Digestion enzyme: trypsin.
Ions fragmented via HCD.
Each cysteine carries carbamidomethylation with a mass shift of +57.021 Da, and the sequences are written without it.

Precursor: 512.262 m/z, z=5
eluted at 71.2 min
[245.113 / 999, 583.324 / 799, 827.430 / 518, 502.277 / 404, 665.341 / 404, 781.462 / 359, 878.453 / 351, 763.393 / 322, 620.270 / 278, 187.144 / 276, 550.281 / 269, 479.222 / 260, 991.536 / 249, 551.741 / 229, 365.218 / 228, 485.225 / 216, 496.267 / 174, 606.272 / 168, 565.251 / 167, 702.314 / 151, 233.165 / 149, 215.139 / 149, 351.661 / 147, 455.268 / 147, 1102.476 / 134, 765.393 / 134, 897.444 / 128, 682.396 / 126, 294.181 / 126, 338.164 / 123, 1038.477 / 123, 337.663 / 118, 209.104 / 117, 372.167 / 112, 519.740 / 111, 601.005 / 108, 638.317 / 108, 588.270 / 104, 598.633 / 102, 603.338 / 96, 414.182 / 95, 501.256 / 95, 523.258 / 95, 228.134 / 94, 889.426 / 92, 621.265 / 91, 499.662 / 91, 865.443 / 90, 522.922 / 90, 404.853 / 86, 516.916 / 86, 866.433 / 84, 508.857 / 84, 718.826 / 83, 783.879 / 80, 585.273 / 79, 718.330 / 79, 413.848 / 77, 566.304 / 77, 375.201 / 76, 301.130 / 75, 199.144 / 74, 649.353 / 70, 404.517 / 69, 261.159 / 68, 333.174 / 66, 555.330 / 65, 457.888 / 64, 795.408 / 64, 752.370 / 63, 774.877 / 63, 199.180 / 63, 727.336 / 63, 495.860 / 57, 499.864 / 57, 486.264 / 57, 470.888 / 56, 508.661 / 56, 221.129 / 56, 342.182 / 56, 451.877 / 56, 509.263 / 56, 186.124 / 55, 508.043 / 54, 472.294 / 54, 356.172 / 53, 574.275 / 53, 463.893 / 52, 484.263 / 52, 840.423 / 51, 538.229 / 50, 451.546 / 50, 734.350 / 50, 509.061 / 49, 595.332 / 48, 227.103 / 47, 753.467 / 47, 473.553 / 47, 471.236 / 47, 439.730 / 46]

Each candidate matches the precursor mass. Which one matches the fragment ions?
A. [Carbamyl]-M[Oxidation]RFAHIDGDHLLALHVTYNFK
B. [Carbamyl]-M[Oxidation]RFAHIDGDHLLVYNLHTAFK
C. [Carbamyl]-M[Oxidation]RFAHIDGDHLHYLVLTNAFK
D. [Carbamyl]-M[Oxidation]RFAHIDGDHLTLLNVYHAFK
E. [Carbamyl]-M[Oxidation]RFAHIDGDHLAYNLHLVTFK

Best fit: D

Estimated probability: 99%
Ions assigned: y2 = 294.181, y3 = 365.218, y4 = 502.277, y5 = 665.341, y5^2+ = 333.174, y7 = 878.453, y7^2+ = 439.730, y8 = 991.536, y8^2+ = 496.267, y10^2+ = 603.338, b4 = 565.251, b5 = 702.314, b5^2+ = 351.661, b9 = 1102.476, b9^2+ = 551.741, b10^2+ = 620.270, b10^3+ = 413.848, b11^3+ = 451.546, b12^2+ = 727.336, b12^3+ = 485.225, b13^2+ = 783.879, b13^3+ = 522.922, b14^2+ = 840.423, b15^2+ = 897.444, b15^3+ = 598.633, b4-CH4SO = 501.256, b5-CH4SO = 638.317, b7-CH4SO = 866.433, b9-CH4SO = 1038.477, b12-H2O^2+ = 718.330, b12-NH3^2+ = 718.826, b13-H2O^2+ = 774.877, precursor-H2O^5+ = 508.661, precursor-NH3^5+ = 508.857, int FAH = 356.172, int YHA = 372.167, int VYHA = 471.236, b10^3+ M+1 = 414.182, b11^3+ M+1 = 451.877, precursor-NH3^5+ M+1 = 509.061, precursor-NH3^5+ M+2 = 509.263, b13^3+ M+1 = 523.258